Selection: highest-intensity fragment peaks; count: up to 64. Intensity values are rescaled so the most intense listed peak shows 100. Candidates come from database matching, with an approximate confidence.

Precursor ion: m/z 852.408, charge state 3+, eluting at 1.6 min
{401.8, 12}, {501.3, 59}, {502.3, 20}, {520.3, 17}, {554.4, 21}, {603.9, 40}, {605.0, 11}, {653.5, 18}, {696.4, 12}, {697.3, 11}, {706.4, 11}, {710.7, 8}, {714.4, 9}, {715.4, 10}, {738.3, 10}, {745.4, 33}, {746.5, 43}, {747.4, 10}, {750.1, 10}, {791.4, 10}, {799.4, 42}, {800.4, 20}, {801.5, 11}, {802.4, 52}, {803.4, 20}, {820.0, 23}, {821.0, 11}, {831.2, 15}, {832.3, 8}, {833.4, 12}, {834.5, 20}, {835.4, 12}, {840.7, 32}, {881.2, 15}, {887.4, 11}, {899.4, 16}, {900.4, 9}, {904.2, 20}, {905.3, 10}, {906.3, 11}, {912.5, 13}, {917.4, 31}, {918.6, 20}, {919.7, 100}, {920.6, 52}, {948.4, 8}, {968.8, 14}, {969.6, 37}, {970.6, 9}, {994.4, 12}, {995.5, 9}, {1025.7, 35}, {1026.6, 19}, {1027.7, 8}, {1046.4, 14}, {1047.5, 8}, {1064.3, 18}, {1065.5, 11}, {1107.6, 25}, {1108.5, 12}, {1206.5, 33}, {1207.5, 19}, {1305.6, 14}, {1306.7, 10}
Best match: VMSM(+31.99)VDSVLLVVDAFDGPM(+15.99)PQTR
Match confidence: low
Lower-ranked matches: VM(+31.99)SMVDSVLLVVDAFDGPM(+15.99)PQTR, very low; VM(+31.99)SMVDSVLLVVDAFDGP(+15.99)MPQTR, very low
Fragment matches, assuming the first:
- 401.8: y7(2+)
- 501.3: y4
- 502.3: y4 M+1
- 603.9: b11(2+)
- 653.5: b12(2+)
- 745.4: y6
- 746.5: b14(2+)
- 802.4: y7
- 803.4: y7 M+1
- 820.0: b15(2+)
- 887.4: y16(2+)
- 899.4: y8-H2O
- 917.4: y8
- 994.4: b9
- 995.5: b9 M+1
- 1064.3: y9
- 1065.5: y9 M+1
- 1107.6: b10
- 1108.5: b10 M+1
- 1206.5: b11
- 1207.5: b11 M+1
- 1305.6: b12
- 1306.7: b12 M+1

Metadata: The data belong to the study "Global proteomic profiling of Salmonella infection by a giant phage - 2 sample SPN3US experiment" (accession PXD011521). Cells pelleted and boiled in SDS buffer; SDS-PAGE with six gel slices per lane; TCEP reduction, iodoacetamide alkylation, trypsin digestion; label-free HPLC-ESI-MS/MS on an LTQ Orbitrap Velos Pro. Proteins were proteolysed with trypsin. These spectra were measured on LTQ Orbitrap Velos. The fragment scans are low resolution (about ±0.5 m/z).